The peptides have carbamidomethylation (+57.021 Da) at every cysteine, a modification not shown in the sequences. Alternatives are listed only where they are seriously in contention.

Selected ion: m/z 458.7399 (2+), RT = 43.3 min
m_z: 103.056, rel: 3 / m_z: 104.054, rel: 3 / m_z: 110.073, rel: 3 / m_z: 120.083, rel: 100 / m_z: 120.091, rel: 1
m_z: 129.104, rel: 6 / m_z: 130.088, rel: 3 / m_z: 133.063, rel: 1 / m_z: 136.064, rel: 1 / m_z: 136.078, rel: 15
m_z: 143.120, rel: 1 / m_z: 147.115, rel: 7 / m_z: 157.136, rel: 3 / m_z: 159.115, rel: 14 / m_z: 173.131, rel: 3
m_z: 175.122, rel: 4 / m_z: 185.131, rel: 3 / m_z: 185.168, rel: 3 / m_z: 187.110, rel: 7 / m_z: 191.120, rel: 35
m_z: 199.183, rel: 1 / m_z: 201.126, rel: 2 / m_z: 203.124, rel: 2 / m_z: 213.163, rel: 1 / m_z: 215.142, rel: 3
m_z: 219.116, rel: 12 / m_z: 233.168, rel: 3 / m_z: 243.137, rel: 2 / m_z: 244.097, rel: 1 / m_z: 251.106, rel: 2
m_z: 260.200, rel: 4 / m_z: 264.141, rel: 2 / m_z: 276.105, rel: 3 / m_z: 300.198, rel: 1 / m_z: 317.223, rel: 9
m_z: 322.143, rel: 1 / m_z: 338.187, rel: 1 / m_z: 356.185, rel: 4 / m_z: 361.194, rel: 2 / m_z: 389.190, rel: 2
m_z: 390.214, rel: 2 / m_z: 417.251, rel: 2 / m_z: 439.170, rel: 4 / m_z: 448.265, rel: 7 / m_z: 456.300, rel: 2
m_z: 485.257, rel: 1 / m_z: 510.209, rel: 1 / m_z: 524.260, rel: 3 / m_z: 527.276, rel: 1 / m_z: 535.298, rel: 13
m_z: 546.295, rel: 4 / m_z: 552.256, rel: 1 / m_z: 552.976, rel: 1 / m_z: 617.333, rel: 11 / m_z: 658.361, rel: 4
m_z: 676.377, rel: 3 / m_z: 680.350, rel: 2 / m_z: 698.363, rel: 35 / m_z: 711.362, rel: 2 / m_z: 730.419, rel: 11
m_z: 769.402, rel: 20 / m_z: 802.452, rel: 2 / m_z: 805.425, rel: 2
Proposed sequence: FAYSMGIK
Conf.: 0.99
PTMs: none | Mass error: +14.0 ppm | Intensity explained: 69% | Cleavages seen: 7 of 7 | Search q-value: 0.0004 | Protein match: Glucosamine-6-phosphate deaminase (nagB, A0AAW9K6A6)
Identified fragments: imm(M) (104.054) | imm(F) (120.083) | y1-H2O (129.104) | y1-NH3 (130.088) | imm(Y) (136.078) | y1 (147.115) | a2 (191.120) | b2 (219.116) | int. YS (251.106) | y2 (260.200) | int. SMG (276.105) | y3-NH3 (300.198) | y3 (317.223) | int. AYS (322.143) | int. SMGI (389.190) | int. YSMG (439.170) | y4 (448.265) | y5 (535.298) | y6-H2O (680.350) | y6 (698.363) | y7 (769.402)

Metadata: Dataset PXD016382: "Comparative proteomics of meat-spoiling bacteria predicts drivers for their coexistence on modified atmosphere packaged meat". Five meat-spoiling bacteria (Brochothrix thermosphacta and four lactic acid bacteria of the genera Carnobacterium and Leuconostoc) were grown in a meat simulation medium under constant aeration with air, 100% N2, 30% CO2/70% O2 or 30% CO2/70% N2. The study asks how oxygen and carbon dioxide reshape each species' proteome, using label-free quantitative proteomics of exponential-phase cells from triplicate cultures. Sample conditions: material: bacterial cells; medium: meat simulation medium; time: exponential growth phase. enzyme=trypsin. Instrument: Q Exactive HF-X (fragmentation by HCD).